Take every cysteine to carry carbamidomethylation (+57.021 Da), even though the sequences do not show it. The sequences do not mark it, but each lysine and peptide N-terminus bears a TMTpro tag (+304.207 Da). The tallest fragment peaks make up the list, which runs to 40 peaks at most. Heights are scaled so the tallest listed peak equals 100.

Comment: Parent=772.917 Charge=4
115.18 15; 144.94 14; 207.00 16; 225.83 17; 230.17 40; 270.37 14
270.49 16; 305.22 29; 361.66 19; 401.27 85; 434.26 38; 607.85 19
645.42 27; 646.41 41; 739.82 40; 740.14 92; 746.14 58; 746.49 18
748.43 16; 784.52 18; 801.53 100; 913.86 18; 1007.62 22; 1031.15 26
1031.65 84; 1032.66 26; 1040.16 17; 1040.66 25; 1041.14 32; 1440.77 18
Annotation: y4 (801.53), y4^2 (401.27), y9^2 (607.85), y11 +PE (1440.77), b1 +E (434.26), whole tag (305.22)
Leading candidate: EPGEEADKPSPEPGSGDPKPR
Assignment confidence: 0.60
Other contenders: something else, 0.40
Observed mass: 3087.639 Da

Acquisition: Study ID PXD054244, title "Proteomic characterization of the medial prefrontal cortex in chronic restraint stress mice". Biological source: Mus musculus. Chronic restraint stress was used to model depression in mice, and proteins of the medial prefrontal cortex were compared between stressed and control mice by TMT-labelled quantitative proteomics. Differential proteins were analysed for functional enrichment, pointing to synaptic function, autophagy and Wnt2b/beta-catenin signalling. The sample: material: medial prefrontal cortex. Proteins were proteolysed with trypsin. Mass spectrometer: Orbitrap Fusion Lumos.